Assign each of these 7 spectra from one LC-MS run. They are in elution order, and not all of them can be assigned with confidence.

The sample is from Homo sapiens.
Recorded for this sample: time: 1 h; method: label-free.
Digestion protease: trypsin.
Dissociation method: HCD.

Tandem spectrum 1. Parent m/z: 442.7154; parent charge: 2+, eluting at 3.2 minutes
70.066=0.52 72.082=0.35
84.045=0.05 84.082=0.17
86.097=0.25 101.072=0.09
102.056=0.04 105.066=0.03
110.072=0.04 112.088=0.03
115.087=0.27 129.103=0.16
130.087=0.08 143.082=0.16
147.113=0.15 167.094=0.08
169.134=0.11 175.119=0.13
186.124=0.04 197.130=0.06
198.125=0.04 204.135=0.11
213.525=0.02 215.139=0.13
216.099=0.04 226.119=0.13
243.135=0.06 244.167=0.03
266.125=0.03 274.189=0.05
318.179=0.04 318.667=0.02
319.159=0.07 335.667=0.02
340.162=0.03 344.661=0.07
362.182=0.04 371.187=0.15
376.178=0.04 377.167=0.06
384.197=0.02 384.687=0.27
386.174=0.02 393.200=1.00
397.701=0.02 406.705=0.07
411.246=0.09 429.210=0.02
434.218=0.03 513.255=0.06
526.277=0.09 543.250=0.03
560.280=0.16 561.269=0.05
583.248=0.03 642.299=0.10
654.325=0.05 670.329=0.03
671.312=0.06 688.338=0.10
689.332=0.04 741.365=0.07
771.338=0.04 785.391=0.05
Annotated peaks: 84.045 is imm. E-H2O; 86.097 is imm. L/I; 102.056 is imm. E; 110.072 is imm. H; 112.088 is imm. R-NH3; 175.119 is y1+; 215.139 is a2+; 243.135 is b2+; 377.167 is y6-H2O++; 386.174 is y6++; 513.255 is y4+; 642.299 is y5+; 771.338 is y6+
Proposed sequence: LEESHNR (0.90)
Chemical formula: C35H57N13O14
Share of listed intensity explained: 16%
Bonds covered: 4 of 6
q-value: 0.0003
Taxon: Homo sapiens
Residues whose order the peaks leave open: S4-N6
Probable second peptide in the scan: VPQNQNGK, 2+, precursor 442.73. Ions: 147.113 is y1+; 197.130 is b2+; 204.135 is y2+; 318.179 is y3+; 560.280 is y5+; 688.338 is y6+; 785.391 is y7+

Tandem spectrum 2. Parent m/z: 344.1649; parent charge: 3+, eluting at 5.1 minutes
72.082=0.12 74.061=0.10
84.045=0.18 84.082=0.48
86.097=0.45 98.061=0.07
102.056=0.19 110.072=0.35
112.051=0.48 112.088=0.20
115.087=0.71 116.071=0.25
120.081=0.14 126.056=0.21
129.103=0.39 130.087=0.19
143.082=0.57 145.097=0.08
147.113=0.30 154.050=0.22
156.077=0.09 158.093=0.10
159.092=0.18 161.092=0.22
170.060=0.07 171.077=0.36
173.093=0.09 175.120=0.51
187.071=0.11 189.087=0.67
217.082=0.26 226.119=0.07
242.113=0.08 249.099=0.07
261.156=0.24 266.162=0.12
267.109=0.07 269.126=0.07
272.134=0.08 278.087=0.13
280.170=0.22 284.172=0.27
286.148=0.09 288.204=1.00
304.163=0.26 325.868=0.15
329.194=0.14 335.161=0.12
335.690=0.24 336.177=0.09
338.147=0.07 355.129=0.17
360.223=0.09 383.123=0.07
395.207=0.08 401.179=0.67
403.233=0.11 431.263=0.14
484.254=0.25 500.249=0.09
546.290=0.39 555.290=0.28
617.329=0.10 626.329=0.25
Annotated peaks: 74.061 is y1++; 84.045 is imm. E-H2O; 84.082 is imm. K-NH3; 102.056 is imm. E; 110.072 is imm. H; 129.103 is y1-H2O+; 130.087 is y1-NH3+; 147.113 is y1+; 189.087 is a2+; 217.082 is b2+; 266.162 is y2-H2O+; 284.172 is y2+; 338.147 is internal AEH; 395.207 is y3-H2O+; 484.254 is y4+; 555.290 is y5+; 626.329 is y6+
Proposed sequence: SESTAAAEHK (0.99)
Chemical formula: C41H67N13O18
Share of listed intensity explained: 30%
Bonds covered: 6 of 9
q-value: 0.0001
Taxon: Homo sapiens
Residues whose order the peaks leave open: S1-E2, S3-T4, A7-E8

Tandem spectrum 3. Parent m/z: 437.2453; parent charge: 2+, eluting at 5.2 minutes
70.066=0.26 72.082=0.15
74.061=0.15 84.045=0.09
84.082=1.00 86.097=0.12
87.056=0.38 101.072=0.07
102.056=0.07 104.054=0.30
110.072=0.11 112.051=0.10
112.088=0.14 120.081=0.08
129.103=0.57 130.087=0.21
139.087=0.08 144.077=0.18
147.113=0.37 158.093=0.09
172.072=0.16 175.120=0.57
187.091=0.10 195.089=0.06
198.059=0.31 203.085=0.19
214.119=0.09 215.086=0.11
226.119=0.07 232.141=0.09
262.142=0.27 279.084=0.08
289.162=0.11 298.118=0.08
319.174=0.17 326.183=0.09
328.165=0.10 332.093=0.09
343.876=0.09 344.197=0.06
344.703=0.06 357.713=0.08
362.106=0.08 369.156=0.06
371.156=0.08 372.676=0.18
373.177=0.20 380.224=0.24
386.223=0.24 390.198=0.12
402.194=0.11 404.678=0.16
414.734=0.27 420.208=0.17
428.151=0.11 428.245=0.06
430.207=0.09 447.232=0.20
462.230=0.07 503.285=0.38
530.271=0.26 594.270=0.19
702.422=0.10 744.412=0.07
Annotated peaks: 84.045 is imm. E-H2O; 84.082 is imm. K-NH3; 86.097 is imm. L/I; 87.056 is imm. N; 102.056 is imm. E; 129.103 is y1-H2O+; 130.087 is y1-NH3+; 147.113 is y1+; 373.177 is y3-NH3+; 390.198 is y3+; 428.245 is parent-H2O++; 503.285 is y4+
Proposed sequence: KGANINEK (0.65)

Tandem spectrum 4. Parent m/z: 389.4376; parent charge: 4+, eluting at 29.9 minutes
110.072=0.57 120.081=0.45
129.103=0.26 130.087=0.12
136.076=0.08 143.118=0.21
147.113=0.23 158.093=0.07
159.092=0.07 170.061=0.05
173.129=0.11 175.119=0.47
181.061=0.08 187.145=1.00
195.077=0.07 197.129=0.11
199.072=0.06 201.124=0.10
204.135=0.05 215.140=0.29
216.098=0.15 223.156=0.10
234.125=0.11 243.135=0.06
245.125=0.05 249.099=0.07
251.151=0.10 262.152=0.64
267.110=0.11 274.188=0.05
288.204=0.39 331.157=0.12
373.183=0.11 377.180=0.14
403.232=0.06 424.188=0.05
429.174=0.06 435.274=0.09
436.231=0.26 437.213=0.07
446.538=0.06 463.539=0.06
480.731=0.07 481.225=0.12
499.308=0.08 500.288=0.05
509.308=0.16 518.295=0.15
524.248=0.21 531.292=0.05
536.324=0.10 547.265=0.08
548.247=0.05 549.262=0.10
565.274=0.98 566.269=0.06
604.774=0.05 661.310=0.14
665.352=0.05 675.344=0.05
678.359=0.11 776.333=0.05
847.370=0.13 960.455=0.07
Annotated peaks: 110.072 is imm. H; 120.081 is imm. F; 158.093 is y1-NH3+; 173.129 is a2+; 175.119 is y1+; 201.124 is b2+; 245.125 is y2-NH3+; 262.152 is y2+; 331.157 is y5++; 377.180 is y3+; 424.188 is y7++; 437.213 is internal HLAD; 480.731 is y8++; 481.225 is y12+++; 524.248 is y4+; 549.262 is y9++; 604.774 is y10-H2O++; 661.310 is y5+; 776.333 is y6+; 847.370 is y7+; 960.455 is y8+
Proposed sequence: ISQEHLADHFDSR (0.99)
Chemical formula: C66H99N21O23
Share of listed intensity explained: 37%
Bonds covered: 11 of 12
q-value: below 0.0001
Taxon: Homo sapiens
Residues whose order the peaks leave open: Q3-E4

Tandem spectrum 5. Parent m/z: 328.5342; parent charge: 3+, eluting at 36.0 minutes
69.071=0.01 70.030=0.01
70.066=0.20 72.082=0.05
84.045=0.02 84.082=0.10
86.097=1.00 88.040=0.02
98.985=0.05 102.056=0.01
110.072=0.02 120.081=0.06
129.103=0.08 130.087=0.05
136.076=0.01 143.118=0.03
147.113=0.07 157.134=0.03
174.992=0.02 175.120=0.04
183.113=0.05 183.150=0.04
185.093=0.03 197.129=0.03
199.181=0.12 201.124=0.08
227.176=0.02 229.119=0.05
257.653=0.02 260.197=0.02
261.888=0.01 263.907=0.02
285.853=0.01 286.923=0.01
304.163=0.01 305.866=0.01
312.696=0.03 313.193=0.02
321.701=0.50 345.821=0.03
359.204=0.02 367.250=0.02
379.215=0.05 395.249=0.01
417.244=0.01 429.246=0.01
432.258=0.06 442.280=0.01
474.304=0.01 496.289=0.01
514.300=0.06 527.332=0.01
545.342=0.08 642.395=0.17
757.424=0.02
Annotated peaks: 70.066 is imm. P; 84.045 is imm. E-H2O; 84.082 is imm. K-NH3; 86.097 is imm. L/I; 88.040 is imm. D; 102.056 is imm. E; 129.103 is y1-H2O+; 130.087 is y1-NH3+; 147.113 is y1+; 199.181 is a2+; 201.124 is internal LD-CO; 227.176 is b2+; 229.119 is internal LD; 312.696 is y5-H2O++; 321.701 is y5++; 379.215 is y6++; 432.258 is y3+; 496.289 is internal PIRE; 527.332 is y4-H2O+; 545.342 is y4+; 642.395 is y5+; 757.424 is y6+
Proposed sequence: LLDPIREK (0.99)
Chemical formula: C44H78N12O13
Share of listed intensity explained: 78%
Bonds covered: 5 of 7
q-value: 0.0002
Taxon: Homo sapiens
Residues whose order the peaks leave open: R6-E7

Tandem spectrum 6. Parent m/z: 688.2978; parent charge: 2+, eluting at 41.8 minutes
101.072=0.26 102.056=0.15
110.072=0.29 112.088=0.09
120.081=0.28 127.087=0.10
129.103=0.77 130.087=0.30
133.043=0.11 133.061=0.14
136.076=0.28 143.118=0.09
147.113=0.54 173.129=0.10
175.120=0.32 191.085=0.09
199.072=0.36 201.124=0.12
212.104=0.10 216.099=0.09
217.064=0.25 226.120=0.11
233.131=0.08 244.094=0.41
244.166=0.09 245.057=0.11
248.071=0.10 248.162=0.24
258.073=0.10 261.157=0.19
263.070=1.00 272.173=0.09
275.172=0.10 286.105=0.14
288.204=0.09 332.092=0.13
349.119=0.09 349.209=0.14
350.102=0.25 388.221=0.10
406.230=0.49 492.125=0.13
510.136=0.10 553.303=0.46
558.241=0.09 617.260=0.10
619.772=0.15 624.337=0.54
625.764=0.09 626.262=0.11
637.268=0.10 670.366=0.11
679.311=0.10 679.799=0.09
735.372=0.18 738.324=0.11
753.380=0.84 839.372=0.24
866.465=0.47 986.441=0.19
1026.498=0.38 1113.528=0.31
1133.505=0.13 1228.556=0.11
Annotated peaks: 102.056 is imm. E; 120.081 is imm. F; 129.103 is y1-H2O+; 130.087 is y1-NH3+; 133.043 is imm. C(cam); 147.113 is y1+; 199.072 is b2-CH4SO+; 245.057 is b2-H2O+; 248.071 is internal SC(cam); 248.162 is y2+; 263.070 is b2+; 286.105 is b3-CH4SO+; 332.092 is b3-H2O+; 349.209 is y3+; 350.102 is b3+; 388.221 is y4-H2O+; 406.230 is y4+; 492.125 is b4-H2O+; 510.136 is b4+; 553.303 is y5+; 624.337 is y6+; 735.372 is y7-H2O+; 753.380 is y7+; 866.465 is y8+; 1026.498 is y9+; 1113.528 is y10+; 1228.556 is y11+
Proposed sequence: M(ox)DSC(cam)IEAFGTTK (0.99)
Chemical formula: C56H90N14O22S2
Share of listed intensity explained: 62%
Bonds covered: 11 of 11
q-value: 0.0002
Taxon: Homo sapiens
Residues whose order the peaks leave open: none

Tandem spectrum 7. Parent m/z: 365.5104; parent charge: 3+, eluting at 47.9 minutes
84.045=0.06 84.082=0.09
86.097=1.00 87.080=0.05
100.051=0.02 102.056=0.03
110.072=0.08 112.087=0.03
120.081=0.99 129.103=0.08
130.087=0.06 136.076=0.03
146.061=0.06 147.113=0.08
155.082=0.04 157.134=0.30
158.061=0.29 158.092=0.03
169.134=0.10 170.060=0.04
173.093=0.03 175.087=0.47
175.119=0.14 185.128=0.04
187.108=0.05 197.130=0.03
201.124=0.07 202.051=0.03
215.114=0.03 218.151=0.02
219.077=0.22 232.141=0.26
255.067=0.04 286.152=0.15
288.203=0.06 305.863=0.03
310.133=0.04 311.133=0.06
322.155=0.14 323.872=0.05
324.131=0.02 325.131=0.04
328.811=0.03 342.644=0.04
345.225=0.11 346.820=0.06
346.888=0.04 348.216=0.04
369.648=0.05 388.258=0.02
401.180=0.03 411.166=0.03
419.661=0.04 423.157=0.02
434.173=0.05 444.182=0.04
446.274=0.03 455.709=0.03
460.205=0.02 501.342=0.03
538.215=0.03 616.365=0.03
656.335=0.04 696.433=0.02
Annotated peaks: 84.045 is imm. E-H2O; 86.097 is imm. L/I; 102.056 is imm. E; 112.087 is imm. R-NH3; 158.092 is y1-NH3+; 175.119 is y1+; 288.203 is y2+; 345.225 is y3+; 446.274 is y4+
Proposed sequence: SM(ox)VEEGTGLR (0.60)